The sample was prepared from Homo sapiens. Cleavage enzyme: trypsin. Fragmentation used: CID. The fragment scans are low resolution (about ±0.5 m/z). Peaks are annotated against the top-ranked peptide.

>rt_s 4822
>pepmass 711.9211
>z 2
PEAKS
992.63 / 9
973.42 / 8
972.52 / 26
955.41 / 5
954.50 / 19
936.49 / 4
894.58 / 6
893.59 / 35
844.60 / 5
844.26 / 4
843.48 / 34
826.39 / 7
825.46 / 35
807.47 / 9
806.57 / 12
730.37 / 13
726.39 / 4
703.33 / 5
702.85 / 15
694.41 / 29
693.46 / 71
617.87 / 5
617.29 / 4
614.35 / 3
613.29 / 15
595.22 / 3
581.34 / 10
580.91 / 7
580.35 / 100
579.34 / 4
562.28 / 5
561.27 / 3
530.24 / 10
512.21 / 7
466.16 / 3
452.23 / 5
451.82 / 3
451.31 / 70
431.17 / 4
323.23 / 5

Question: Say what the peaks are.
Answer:
y1 +K(+304.21): 451.31
y2 +E: 580.35
y3 +L: 693.46
y4 +L: 806.57
y5 +S: 893.59
y6 +V: 992.63
y7^2 +E: 561.27
y8^2 +L: 617.87
b4: 431.17
b5 +V: 530.24
b6 +S: 617.29
b7 +L: 730.37
b8 +L: 843.48
b9 +E: 972.52
y2-18: 562.28
b5-18: 512.21
b8-18: 825.46
b9-18: 954.50
prec-18^2: 702.85
y3 iso1: 694.41
b8-18 iso1: 826.39
y5 iso1: 894.58
b9-18 iso1: 955.41
b9 iso1: 973.42

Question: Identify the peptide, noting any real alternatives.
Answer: TSLEVSLLEK(+304.21)
Assignment confidence: very strong

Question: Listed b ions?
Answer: b4, b5, b6, b7, b8 and b9.

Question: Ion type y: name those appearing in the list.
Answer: y1, y2, y3, y4, y5, y6, y7 and y8.

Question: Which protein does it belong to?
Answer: Proteasome assembly chaperone 1 (PSMG1, O95456), residues 56 to 65.